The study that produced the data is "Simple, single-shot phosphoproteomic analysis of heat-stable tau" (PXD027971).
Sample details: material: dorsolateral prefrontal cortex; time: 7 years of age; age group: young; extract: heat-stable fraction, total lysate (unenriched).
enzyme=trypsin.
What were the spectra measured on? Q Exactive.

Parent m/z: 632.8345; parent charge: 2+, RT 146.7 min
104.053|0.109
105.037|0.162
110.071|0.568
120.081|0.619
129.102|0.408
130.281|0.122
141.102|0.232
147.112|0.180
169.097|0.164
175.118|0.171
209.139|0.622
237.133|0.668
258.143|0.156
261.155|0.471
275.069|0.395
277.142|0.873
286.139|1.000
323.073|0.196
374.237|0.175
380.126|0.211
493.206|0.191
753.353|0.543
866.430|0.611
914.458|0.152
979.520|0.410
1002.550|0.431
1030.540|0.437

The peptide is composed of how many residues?
Residue count: 11.

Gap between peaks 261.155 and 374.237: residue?
It works out to 113.082, which fits leucine or isoleucine (L/I) (residue mass 113.084).

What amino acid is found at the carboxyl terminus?
Lysine (K).

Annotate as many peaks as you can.
b3 (286.14); immonium F (120.08); y7 (866.43); y6 (753.35); y2 (261.16); y8 (979.52); y1-H2O (129.10); int(CEF) (380.13); int(LCEF) (493.21); y1 (147.11); y3 (374.24); a3 (258.14)

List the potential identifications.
{"DGIILCEFINK": "99%"}